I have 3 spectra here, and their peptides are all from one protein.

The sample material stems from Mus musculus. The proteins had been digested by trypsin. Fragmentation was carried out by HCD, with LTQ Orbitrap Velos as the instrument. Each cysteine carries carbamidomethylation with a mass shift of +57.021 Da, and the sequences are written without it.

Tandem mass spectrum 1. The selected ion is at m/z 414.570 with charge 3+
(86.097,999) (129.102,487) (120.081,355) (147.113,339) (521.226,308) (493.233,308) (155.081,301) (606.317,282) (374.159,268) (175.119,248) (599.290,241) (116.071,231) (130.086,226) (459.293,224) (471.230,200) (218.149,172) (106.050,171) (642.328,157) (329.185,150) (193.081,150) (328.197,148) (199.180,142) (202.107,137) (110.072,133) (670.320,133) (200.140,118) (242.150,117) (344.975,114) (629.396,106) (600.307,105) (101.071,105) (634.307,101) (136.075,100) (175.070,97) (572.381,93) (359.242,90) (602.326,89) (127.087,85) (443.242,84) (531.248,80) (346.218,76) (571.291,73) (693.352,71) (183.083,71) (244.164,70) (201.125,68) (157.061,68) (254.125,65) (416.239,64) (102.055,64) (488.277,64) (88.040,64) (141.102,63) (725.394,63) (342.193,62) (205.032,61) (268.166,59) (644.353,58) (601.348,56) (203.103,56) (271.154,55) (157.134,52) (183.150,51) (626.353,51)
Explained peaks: y(1) +K (147.11); y(2) +A (218.15); y(4) +LQ (459.29); y(5) +L (572.38); b(2) +NR (271.15); b(3) +A (342.19); b(4) +E (471.23); b(6) +AG (599.29); b(7) +A (670.32); y(1)-18 (129.10); y(1)-17 (130.09); y(2)-18 (200.14); y(2)-17 (201.13); y(3)-18 (328.20); y(3)-17 (329.19); b(2)-17 (254.13); a(6) (571.29); a(7) (642.33); int. GAL (242.15); imm. L/I (86.10); imm. Q (101.07); imm. E (102.06)
Putative peptide: NRAEAGALLQAK
How sure: 0.99
Lower-ranked matches: none

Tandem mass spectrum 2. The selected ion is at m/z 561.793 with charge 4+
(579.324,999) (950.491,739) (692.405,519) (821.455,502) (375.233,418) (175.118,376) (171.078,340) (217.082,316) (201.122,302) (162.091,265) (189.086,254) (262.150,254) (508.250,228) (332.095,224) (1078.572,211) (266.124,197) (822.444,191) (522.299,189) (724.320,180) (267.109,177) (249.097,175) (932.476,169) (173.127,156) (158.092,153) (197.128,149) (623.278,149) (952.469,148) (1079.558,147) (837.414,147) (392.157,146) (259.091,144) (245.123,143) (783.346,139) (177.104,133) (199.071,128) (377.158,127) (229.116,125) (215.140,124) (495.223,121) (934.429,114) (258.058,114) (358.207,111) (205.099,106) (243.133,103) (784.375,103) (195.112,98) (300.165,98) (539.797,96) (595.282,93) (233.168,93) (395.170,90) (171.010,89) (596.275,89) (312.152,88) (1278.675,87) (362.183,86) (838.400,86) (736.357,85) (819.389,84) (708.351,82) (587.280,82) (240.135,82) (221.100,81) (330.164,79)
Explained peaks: y(1) +R (175.12); y(2) +S (262.15); y(3) +L (375.23); y(4) +F (522.30); y(5) +G (579.32); y(6) +L (692.41); y(7) +E (821.46); y(8) +E (950.49); y(9)(2+) +K (539.80); b(2) +TD (217.08); b(3) +L (330.16); b(6) +EHQ (724.32); b(7) +I (837.41); y(1)-17 (158.09); y(2)-17 (245.12); y(3)-17 (358.21); y(8)-18 (932.48); b(2)-18 (199.07); b(3)-18 (312.15); b(7)-18 (819.39); a(2) (189.09); int. SL-28 (173.13); int. SL (201.12); int. GF (205.10); int. LE-28 (215.14); int. DL (229.12); int. LE (243.13); int. EH-18 (249.10); int. EE (259.09); int. HQ (266.12); int. EH (267.11); int. LEHQ (508.25)
Putative peptide: TDLEHQIESLKEELGFLSR
How sure: 0.99
Lower-ranked matches: none

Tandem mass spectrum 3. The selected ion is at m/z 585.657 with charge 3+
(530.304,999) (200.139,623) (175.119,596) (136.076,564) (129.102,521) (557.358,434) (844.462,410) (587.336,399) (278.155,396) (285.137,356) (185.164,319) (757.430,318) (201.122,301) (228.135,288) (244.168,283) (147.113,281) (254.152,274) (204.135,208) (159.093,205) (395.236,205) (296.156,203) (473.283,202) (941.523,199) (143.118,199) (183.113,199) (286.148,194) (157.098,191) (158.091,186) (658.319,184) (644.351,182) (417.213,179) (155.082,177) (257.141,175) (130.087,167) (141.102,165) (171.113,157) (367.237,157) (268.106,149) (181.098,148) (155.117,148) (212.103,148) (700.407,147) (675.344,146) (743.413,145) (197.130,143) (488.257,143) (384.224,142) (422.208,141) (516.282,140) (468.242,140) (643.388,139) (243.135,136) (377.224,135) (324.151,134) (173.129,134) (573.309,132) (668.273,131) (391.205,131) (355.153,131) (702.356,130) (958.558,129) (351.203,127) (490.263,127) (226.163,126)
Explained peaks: y(1) +R (175.12); y(5) (473.28); y(6) +G (530.30); y(7) +I (643.39); y(8) +G (700.41); y(9) +G (757.43); y(10) +S (844.46); y(11) +P (941.52); b(5) (488.26); b(7) +VG (644.35); b(8) +V (743.41); y(1)-17 (158.09); y(3)-17 (286.15); y(6)-17(2+) (257.14); a(2) (141.10); int. GVA (228.14); int. PGV (254.15); int. PGVY (417.21); int. PGVYV (516.28); imm. Y (136.08)
Putative peptide: APGVYVGVAPSGGIGGLGAR
How sure: 0.99
Lower-ranked matches: none

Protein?
Phakinin (Bfsp2, Q6NVD9).

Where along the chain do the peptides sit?
APGVYVGVAPSGGIGGLGAR (54-73), TDLEHQIESLKEELGFLSR (222-240), NRAEAGALLQAK (287-298).

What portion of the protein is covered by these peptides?
12% coverage, from 51 of 416 residues.